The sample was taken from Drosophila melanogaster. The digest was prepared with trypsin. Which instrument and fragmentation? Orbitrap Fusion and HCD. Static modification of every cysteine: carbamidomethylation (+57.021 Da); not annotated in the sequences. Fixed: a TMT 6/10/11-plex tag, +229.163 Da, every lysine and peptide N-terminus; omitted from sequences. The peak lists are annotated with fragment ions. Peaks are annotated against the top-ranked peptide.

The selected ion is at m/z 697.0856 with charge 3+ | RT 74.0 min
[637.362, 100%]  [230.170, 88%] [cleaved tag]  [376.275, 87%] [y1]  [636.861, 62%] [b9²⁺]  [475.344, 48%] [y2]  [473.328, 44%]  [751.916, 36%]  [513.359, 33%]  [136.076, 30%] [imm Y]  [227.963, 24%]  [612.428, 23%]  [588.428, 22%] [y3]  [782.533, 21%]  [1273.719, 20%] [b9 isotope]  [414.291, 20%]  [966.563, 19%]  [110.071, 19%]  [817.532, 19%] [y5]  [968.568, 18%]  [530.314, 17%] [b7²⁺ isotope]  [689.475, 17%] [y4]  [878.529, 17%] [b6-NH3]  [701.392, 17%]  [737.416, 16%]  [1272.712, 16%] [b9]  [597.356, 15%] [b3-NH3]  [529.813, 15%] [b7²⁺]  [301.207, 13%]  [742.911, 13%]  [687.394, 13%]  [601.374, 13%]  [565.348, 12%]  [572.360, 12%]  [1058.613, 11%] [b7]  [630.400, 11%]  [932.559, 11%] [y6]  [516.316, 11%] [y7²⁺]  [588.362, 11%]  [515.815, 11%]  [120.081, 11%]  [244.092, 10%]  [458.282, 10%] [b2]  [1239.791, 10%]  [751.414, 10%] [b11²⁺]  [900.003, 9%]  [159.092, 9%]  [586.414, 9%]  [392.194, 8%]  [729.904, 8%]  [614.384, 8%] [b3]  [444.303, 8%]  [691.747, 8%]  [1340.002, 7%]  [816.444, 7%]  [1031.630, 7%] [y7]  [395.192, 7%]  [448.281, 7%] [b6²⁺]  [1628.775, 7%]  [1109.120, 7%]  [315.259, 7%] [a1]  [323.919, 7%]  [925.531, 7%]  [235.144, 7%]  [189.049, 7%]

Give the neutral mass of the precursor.
Neutral mass = 3 × (m/z − 1.00728) = 2088.235 Da.

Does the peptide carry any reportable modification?
Modifications to report: none.

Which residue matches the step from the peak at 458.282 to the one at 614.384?
Measured gap 156.102 versus residue mass 156.101: a match to arginine (R).

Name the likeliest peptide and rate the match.
LDRPIAYVDQTLVK (prob. 99%)

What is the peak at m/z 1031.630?
m/z: 1031.630 | Ion: y7 | Description: the last 7 residues (VDQTLVK), charge 1+

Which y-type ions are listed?
y1, y2, y3, y4, y5, y6 and y7.

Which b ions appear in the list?
b2, b3, b6, b7, b9 and b11.